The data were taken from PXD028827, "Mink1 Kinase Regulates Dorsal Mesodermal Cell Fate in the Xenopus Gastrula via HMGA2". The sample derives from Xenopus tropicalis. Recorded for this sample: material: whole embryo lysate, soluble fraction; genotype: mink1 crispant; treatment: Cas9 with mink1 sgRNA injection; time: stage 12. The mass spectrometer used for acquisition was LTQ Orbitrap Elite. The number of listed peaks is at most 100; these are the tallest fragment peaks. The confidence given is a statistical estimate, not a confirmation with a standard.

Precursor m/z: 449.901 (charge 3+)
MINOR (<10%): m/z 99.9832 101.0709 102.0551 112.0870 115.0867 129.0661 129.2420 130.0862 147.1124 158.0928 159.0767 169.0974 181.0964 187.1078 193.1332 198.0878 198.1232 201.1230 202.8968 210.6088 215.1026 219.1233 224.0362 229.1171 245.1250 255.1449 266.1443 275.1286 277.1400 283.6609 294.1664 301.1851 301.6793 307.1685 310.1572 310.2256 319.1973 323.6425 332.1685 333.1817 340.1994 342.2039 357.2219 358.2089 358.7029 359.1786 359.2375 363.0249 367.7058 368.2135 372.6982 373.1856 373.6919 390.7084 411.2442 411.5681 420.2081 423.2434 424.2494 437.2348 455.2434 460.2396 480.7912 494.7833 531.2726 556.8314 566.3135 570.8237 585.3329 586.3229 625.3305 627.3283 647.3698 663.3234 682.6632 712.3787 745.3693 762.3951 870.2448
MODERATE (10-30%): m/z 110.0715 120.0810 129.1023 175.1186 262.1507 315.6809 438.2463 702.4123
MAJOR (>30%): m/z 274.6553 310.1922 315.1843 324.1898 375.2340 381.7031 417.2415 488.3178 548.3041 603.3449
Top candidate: HRGS[+79.9663]KVDLLSR, 99%
Mods: phosphorylation on S4; Formula: C53H95N20O19P; Calculated monoisotopic mass: 1346.6820 Da
Marked peaks:
603.3449,y5
488.3178,y4
324.1898,b6-98(2+)
417.2415,parent-98(3+)
375.2340,y3
274.6553,b5-98(2+)
381.7031,b7-98(2+)
548.3041,b5-98
110.0715,imm H
262.1507,y2
175.1186,y1
438.2463,b8-98(2+)
702.4123,y6
201.1230,internal LS
277.1400,b2-17
245.1250,y2-17
294.1664,b2
762.3951,b7-98
420.2081,b4-98
158.0928,y1-17
229.1171,internal DL
585.3329,y5-18
112.0870,imm R-17
323.6425,b5(2+)
556.8314,y10-98(2+)
647.3698,b6-98
358.2089,y3-17
187.1078,internal VD-28
210.6088,b4-98(2+)
342.2039,internal DLL
494.7833,b9-98(2+)
357.2219,y3-18
215.1026,internal VD
586.3229,y5-17